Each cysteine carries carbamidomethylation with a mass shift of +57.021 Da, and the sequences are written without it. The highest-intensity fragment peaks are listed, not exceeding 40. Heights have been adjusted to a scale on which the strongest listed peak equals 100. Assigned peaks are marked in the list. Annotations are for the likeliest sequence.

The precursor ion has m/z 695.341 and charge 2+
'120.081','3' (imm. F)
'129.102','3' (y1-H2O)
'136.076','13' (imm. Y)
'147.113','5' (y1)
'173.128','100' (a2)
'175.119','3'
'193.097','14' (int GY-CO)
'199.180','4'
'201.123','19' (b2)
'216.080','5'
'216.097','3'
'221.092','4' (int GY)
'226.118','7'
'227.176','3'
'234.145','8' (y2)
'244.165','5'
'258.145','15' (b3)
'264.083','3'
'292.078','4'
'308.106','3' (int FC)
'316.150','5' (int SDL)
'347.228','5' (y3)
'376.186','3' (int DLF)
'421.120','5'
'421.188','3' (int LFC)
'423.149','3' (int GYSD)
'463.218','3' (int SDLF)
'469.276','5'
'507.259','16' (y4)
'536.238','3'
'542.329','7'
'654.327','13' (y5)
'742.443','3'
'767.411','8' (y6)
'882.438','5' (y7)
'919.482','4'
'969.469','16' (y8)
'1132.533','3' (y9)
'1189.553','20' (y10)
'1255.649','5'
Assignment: SLGYSDLFCLSK (prob. 0.50) / SIGYSDLFCLSK (prob. 0.50)
I/L variants: identical fragment masses.
Neutral mass: 1388.667 Da

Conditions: Sample source (organism): Homo sapiens. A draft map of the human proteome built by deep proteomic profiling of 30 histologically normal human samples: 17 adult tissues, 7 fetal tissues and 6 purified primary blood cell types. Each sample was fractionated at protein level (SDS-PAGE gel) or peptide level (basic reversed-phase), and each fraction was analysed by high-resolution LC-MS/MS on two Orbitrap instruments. The protein sample was treated with trypsin for digestion. Spectra were acquired by HCD fragmentation.